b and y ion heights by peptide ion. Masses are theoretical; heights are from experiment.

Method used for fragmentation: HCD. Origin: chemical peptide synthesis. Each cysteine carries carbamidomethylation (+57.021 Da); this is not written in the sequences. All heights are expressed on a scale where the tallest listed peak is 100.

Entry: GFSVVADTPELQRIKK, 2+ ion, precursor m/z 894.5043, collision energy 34
1583.911: 3.00 "y14"
1496.880: 5.00 "y13"
1397.811: 54.00 "y12"
1298.743: 91.99 "y11"
1227.706: 58.01 "y10"
1112.679: 85.01 "y9"
1011.631: 100.00 "y8"
914.578: 6.00 "y7"
792.459: 5.00 "y14(2+)"
785.536: 18.99 "y6"
777.378: 4.00 "b8"
748.943: 6.00 "y13(2+)"
699.409: 12.00 "y12(2+)"
672.452: 7.00 "y5"
649.875: 11.00 "y11(2+)"
614.356: 2.00 "y10(2+)"
556.843: 7.00 "y9(2+)"
544.393: 8.00 "y4"
506.319: 8.00 "y8(2+)"
490.266: 6.00 "b5"
391.198: 28.00 "b4"
292.129: 74.02 "b3"
275.208: 9.00 "y2"
205.097: 32.01 "b2"
147.113: 11.00 "y1"

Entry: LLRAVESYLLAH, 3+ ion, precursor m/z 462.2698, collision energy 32
1045.604: 3.00 "b9"
932.520: 13.00 "b8"
832.420: 2.00 "y7"
769.457: 29.00 "b7"
703.377: 8.00 "y6"
682.425: 30.00 "b6"
636.359: 4.00 "y11(2+)"
616.345: 9.00 "y5"
579.817: 3.00 "y10(2+)"
553.382: 26.00 "b5"
454.314: 10.00 "b4"
453.282: 37.01 "y4"
385.232: 1.00 "b7(2+)"
383.277: 9.00 "b3"
341.716: 2.00 "b6(2+)"
340.198: 35.01 "y3"
227.660: 1.00 "b4(2+)"
227.175: 6.00 "b2"
227.114: 56.98 "y2"
156.077: 100.00 "y1"

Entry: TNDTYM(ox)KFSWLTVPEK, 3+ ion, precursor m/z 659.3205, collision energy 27
1290.546: 3.41 "b10"
1234.683: 2.27 "y10"
1106.588: 6.82 "y9"
1104.467: 6.82 "b9"
1017.435: 3.41 "b8"
959.520: 18.18 "y8"
937.953: 10.23 "y15(2+)"
880.932: 52.29 "y14(2+)"
872.488: 20.46 "y7"
870.366: 2.27 "b7"
823.418: 28.42 "y13(2+)"
772.895: 25.00 "y12(2+)"
742.271: 2.27 "b6"
702.319: 3.41 "b11(2+)"
691.363: 12.50 "y11(2+)"
686.408: 37.50 "y6"
645.777: 3.41 "b10(2+)"
617.845: 4.54 "y10(2+)"
595.236: 1.14 "b5"
573.324: 46.58 "y5"
552.737: 3.41 "b9(2+)"
472.277: 15.91 "y4"
436.747: 3.41 "y7(2+)"
432.173: 5.68 "b4"
373.208: 100.00 "y3"
343.708: 4.54 "y6(2+)"
331.125: 11.36 "b3"
276.155: 2.27 "y2"
216.098: 26.15 "b2"
187.108: 2.27 "y3(2+)"
147.113: 15.91 "y1"

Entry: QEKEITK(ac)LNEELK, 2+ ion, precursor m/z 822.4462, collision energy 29
1386.784: 25.00 "y11"
1258.689: 56.01 "y10"
1129.646: 64.01 "y9"
1016.562: 100.00 "y8"
915.515: 35.01 "y7"
745.409: 41.99 "y6"
693.896: 43.99 "y11(2+)"
692.851: 5.00 "b11(2+)"
632.325: 34.01 "y5"
628.330: 17.00 "b5"
518.282: 13.00 "y4"
515.246: 14.00 "b4"
389.239: 15.00 "y3"
260.197: 48.00 "y2"
258.108: 20.00 "b2"
147.113: 32.01 "y1"

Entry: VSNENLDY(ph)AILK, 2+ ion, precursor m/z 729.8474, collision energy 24
1359.619: 9.00 "y11"
1312.582: 7.00 "b11"
1272.587: 20.00 "y10"
1199.498: 14.00 "b10"
1158.544: 24.00 "y9"
1086.414: 10.00 "b9"
1029.502: 89.01 "y8"
1015.377: 4.00 "b8"
915.459: 64.01 "y7"
802.375: 100.00 "y6"
772.347: 7.00 "b7"
687.348: 31.01 "y5"
680.313: 62.99 "y11(2+)"
657.320: 15.00 "b6"
636.797: 91.02 "y10(2+)"
579.776: 8.00 "y9(2+)"
544.236: 16.00 "b5"
444.318: 11.00 "y4"
430.193: 31.01 "b4"
373.281: 10.00 "y3"
301.151: 13.00 "b3"
260.197: 32.01 "y2"
187.108: 16.00 "b2"
147.113: 26.00 "y1"

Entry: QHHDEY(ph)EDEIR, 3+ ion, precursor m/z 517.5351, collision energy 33
1148.414: 4.00 "y8"
1033.387: 4.00 "y7"
904.345: 25.00 "y6"
711.770: 12.00 "y10(2+)"
661.315: 66.99 "y5"
647.253: 6.00 "b5"
574.711: 3.00 "y8(2+)"
532.273: 100.00 "y4"
445.645: 6.00 "b6(2+)"
417.246: 54.98 "y3"
403.184: 4.00 "b3"
324.130: 4.00 "b5(2+)"
288.203: 85.99 "y2"
266.125: 3.00 "b2"
259.609: 4.00 "b4(2+)"
175.119: 45.00 "y1"

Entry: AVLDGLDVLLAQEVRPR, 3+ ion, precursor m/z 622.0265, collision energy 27
847.483: 100.00 "y15(2+)"
790.941: 60.01 "y14(2+)"
733.428: 35.01 "y13(2+)"
704.917: 4.00 "y12(2+)"
648.375: 16.00 "y11(2+)"
590.862: 6.00 "y10(2+)"
541.327: 4.00 "y9(2+)"
484.785: 2.00 "y8(2+)"
399.224: 2.00 "b4"
284.197: 3.00 "b3"
171.113: 26.00 "b2"

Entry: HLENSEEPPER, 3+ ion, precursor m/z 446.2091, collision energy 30
839.353: 7.00 "b7"
710.310: 23.00 "b6"
627.310: 18.01 "y5"
581.268: 21.00 "b5"
498.267: 100.00 "y4"
494.236: 17.00 "b4"
401.214: 40.99 "y3"
380.193: 6.00 "b3"
304.162: 4.00 "y2"
251.150: 22.00 "b2"
249.637: 39.99 "y4(2+)"
175.119: 28.00 "y1"

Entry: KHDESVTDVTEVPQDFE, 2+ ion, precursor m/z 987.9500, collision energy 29
1340.633: 37.01 "b12"
1241.564: 13.00 "b11"
1112.522: 4.00 "b10"
1011.474: 10.00 "b9"
912.406: 6.00 "b8"
797.379: 3.00 "b7"
734.336: 8.00 "y6"
696.331: 7.00 "b6"
670.820: 3.00 "b12(2+)"
635.267: 100.00 "y5"
621.286: 5.00 "b11(2+)"
597.263: 2.00 "b5"
556.765: 2.00 "b10(2+)"
538.214: 3.00 "y4"
510.231: 2.00 "b4"
506.241: 1.00 "b9(2+)"
381.188: 1.00 "b3"
295.129: 4.00 "y2"
266.161: 2.00 "b2"
148.060: 3.00 "y1"

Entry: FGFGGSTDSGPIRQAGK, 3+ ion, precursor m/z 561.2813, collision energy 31
1129.596: 3.00 "y11"
1028.548: 6.00 "y10"
913.521: 15.00 "y9"
826.489: 9.00 "y8"
769.468: 7.00 "y7"
767.884: 48.00 "y16(2+)"
739.373: 32.01 "y15(2+)"
665.839: 100.00 "y14(2+)"
637.328: 28.00 "y13(2+)"
608.818: 11.00 "y12(2+)"
565.302: 11.00 "y11(2+)"
559.331: 6.00 "y5"
514.778: 5.00 "y10(2+)"
457.264: 16.00 "y9(2+)"
413.748: 2.00 "y8(2+)"
403.230: 2.00 "y4"
385.238: 2.00 "y7(2+)"
352.166: 3.00 "b3"
275.171: 3.00 "y3"
205.097: 26.00 "b2"
204.134: 7.00 "y2"
147.113: 3.00 "y1"

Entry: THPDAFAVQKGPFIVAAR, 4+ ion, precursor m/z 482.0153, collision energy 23
967.463: 15.00 "b9"
958.583: 4.00 "y9"
839.405: 16.00 "b8"
830.488: 14.00 "y8"
804.930: 3.00 "b15(2+)"
773.467: 3.00 "y7"
755.396: 47.00 "b14(2+)"
740.336: 38.99 "b7"
702.411: 6.00 "y13(2+)"
698.854: 74.02 "b13(2+)"
676.414: 3.00 "y6"
669.299: 35.01 "b6"
628.877: 52.98 "y12(2+)"
625.320: 4.00 "b12(2+)"
593.359: 52.00 "y11(2+)"
576.793: 17.00 "b11(2+)"
562.982: 5.00 "y16(3+)"
548.283: 1.00 "b10(2+)"
543.825: 29.00 "y10(2+)"
529.346: 17.00 "y5"
522.231: 41.99 "b5"
479.795: 15.00 "y9(2+)"
468.610: 3.00 "y13(3+)"
451.194: 3.00 "b4"
420.206: 4.00 "b8(2+)"
419.587: 4.00 "y12(3+)"
417.216: 2.00 "b12(3+)"
416.262: 100.00 "y4"
395.908: 7.00 "y11(3+)"
384.865: 1.00 "b11(3+)"
370.672: 13.00 "b7(2+)"
335.153: 4.00 "b6(2+)"
317.193: 79.00 "y3"
265.176: 4.00 "y5(2+)"
246.156: 12.00 "y2"
239.114: 22.00 "b2"
208.634: 18.99 "y4(2+)"
175.119: 7.00 "y1"

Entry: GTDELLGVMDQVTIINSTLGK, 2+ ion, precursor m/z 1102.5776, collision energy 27
1688.925: 20.00 "y16"
1575.841: 77.00 "y15"
1518.820: 21.00 "y14"
1472.730: 3.00 "b14"
1419.751: 100.00 "y13"
1359.646: 3.00 "b13"
1288.711: 41.99 "y12"
1258.598: 9.00 "b12"
1173.684: 18.99 "y11"
1159.530: 4.00 "b11"
1045.625: 18.01 "y10"
1031.471: 3.00 "b10"
946.557: 43.99 "y9"
916.444: 11.00 "b9"
845.509: 21.00 "y8"
844.966: 5.00 "y16(2+)"
785.404: 41.99 "b8"
732.425: 45.00 "y7"
686.336: 20.00 "b7"
629.314: 30.00 "b6"
619.341: 37.99 "y6"
516.230: 37.01 "b5"
505.298: 13.00 "y5"
418.266: 8.00 "y4"
403.146: 16.00 "b4"
317.218: 9.00 "y3"
274.103: 4.00 "b3"
204.134: 15.00 "y2"
147.113: 2.00 "y1"

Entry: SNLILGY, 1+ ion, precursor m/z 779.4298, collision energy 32
598.356: 2.00 "b6"
541.334: 9.00 "b5"
428.250: 47.00 "b4"
352.187: 3.00 "y3"
315.166: 100.00 "b3"
239.103: 5.00 "y2"
202.082: 10.00 "b2"
182.081: 3.00 "y1"